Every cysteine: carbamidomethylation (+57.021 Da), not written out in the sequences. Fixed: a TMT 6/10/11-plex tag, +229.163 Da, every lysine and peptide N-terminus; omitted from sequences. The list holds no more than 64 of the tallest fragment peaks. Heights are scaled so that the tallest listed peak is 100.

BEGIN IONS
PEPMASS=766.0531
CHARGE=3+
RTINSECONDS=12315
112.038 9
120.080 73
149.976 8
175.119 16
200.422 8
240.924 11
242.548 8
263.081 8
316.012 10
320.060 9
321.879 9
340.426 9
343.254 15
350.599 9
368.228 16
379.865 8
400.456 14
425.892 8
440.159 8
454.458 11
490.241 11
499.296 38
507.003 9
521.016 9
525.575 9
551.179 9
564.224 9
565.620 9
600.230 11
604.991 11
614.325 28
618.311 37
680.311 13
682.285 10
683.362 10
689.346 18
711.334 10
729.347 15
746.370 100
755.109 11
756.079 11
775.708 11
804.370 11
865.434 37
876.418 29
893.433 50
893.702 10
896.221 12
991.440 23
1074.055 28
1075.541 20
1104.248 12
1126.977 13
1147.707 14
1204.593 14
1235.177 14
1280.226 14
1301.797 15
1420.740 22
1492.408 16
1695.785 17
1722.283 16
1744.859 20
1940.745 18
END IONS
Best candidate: ICDAGFLSVLDFN(deam)DNPLR
Posterior probability: 98%
PTMs: deamidation on N13
Formula: C99[13C]4H159N24[15N]O32S
Theoretical neutral mass: 2295.1408 Da
Precursor error: -1.5 ppm
Matched intensity: 47%
Backbone bonds with an ion: 11 of 17
Source protein: Acyl-coenzyme A oxidase (MGAL_10B014494, A0A8B6F498)
Position in protein: 110-127
Species: Mytilus galloprovincialis
Observed mass: 2295.137 Da
Residues whose order the peaks leave open: C2-D3, L7-L10, N15-L17
Fragment matches: 175.12 = y1; 499.30 = y4; 614.33 = y5; 729.35 = y6; 876.42 = y7; 991.44 = y8; 343.25 = b1; 618.31 = b3; 689.35 = b4; 746.37 = b5; 893.43 = b6; 1420.74 = b11; 368.23 = y3-NH3; 711.33 = y6-H2O; 1075.54 = b8-H2O; 120.08 = F immonium

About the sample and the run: Origin (species): Mytilus galloprovincialis. Conditions of this sample: material: oocytes; multiplexed conditions: seawater control, DMSO 1.5 M, ethylene glycol 1.5 M, each cryoprotectant with flash freezing or monitored slow freezing; fraction: 5. Proteins were subjected to digestion with trypsin. Instrument of acquisition: LTQ Orbitrap Elite.